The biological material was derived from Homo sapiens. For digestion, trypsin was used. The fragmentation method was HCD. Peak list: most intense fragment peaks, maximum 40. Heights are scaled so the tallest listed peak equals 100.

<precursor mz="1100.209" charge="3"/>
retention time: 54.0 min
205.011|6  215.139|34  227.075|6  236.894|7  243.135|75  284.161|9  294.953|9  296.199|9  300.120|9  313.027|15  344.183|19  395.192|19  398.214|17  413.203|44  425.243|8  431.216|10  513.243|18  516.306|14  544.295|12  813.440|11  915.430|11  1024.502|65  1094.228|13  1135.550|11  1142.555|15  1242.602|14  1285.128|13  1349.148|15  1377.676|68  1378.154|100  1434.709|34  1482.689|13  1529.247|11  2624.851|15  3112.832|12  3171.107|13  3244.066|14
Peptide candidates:
- IETSIGQSTVIIDLTEDSNEQPDSLVDHNK with an M+1 precursor, probability 0.90
Modified residues: none | Formula: C138H225N37O56 | Calculated mass: 3296.5896 Da | Bonds covered: 10 of 29 | Protein: Chromatin assembly factor 1 subunit A (CHAF1A, Q13111) | Location: 106-135
Peak assignments: 215.139 = a2; 243.135 = b2; 300.120 = int. PDS; 344.183 = b3; 398.214 = y3; 413.203 = b4-H2O; 431.216 = b4; 513.243 = y4; 516.306 = a5; 544.295 = b5; 1024.502 = y9; 1135.550 = y10-NH3; 1285.128 = y23^2; 1349.148 = y24^2; 1377.676 = y25^2; 1482.689 = y13